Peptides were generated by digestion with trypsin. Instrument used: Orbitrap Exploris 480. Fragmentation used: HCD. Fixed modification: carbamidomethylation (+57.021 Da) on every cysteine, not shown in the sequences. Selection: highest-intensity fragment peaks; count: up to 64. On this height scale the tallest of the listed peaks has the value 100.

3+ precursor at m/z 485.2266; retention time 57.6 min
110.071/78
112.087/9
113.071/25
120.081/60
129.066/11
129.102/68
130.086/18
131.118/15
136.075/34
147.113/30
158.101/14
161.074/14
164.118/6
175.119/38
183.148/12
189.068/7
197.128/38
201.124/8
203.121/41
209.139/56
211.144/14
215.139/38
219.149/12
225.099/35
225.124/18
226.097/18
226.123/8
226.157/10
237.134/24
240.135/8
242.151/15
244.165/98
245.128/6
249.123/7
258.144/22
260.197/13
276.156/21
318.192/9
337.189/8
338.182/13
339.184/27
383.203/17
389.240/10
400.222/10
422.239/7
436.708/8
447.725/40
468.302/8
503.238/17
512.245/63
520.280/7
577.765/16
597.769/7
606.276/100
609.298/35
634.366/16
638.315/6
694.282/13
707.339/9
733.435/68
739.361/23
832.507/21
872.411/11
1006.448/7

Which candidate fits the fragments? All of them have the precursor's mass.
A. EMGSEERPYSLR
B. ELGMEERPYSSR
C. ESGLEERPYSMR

Candidate B.

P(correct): 99%
Fragment ions:
| m/z | ion |
|---|---|
| 112.087 | Imm-R-NH3 |
| 136.075 | Imm-Y |
| 175.119 | y1 |
| 215.139 | a2 |
| 225.124 | b2-H2O |
| 383.203 | y6^2 |
| 447.725 | y7^2 |
| 503.238 | y8-H2O^2 |
| 512.245 | y4 |
| 577.765 | y9^2 |
| 606.276 | y10^2 |
| 609.298 | y5 |
| 1006.448 | y8-NH3 |